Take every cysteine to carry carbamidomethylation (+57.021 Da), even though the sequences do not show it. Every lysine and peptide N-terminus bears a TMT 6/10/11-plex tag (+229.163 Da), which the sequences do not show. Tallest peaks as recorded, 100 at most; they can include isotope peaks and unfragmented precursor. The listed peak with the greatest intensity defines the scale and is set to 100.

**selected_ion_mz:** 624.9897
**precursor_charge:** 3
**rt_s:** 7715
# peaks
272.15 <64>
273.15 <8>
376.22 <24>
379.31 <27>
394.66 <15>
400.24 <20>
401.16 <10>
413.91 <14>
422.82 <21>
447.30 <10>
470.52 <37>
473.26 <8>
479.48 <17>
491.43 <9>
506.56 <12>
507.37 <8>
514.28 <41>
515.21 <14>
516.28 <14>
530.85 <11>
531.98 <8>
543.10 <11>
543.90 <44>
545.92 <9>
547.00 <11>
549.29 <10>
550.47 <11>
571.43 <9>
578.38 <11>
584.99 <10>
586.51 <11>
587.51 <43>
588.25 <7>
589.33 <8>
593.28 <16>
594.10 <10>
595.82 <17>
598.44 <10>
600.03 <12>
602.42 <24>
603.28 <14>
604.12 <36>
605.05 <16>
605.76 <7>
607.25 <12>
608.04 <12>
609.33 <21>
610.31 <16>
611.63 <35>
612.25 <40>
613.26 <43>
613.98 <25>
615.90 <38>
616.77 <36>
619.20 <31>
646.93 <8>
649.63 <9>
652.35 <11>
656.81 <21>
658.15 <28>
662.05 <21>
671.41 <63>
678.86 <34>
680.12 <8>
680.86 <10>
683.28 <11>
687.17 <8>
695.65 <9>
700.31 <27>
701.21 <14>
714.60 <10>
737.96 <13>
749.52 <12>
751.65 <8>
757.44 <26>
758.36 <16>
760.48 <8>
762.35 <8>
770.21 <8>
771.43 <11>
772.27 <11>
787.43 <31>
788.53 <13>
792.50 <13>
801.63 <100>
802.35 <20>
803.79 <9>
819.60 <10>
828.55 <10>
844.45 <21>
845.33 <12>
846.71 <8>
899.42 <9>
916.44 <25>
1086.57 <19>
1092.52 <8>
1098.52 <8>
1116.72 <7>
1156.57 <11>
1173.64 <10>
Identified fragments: y2 at 272.15, y6 2+ at 394.66, y3 at 400.24, b6-H2O 2+ at 470.52, b6 2+ at 479.48, y4 at 514.28, b7 2+ at 543.90, b8 2+ at 587.51, precursor-H2O 3+ at 619.20, b9-H2O 2+ at 671.41, y5-NH3 at 683.28, y5 at 700.31, y5 M+1 at 701.21, b4 at 757.44, b4 M+1 at 758.36, y6 at 787.43, y6 M+1 at 788.53, b11 2+ at 801.63, b5 at 844.45, b5 M+1 at 845.33, y7 at 916.44, b7 at 1086.57, y9-H2O at 1098.52, y9 at 1116.72, b8 at 1173.64
Match: WQNVSLESWNQPR - 99%
Modifications: only the fixed ones; Precursor mass error: -0.5 ppm; Bonds covered: 8 of 12; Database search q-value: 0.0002; Protein: Junctional cadherin 5-associated protein (JCAD, Q9P266); Residues: 181-193; Taxon: Homo sapiens; Measured neutral mass: 1871.947 Da; Order taken from the database: W1-V4, P12-R13

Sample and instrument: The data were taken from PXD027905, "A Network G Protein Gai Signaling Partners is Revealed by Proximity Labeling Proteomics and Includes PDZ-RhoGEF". Species of origin: Homo sapiens. Digestion of the proteins employed trypsin. Run on Orbitrap Fusion, fragmented with CID. MS2 resolution: low (0.5 m/z tolerance).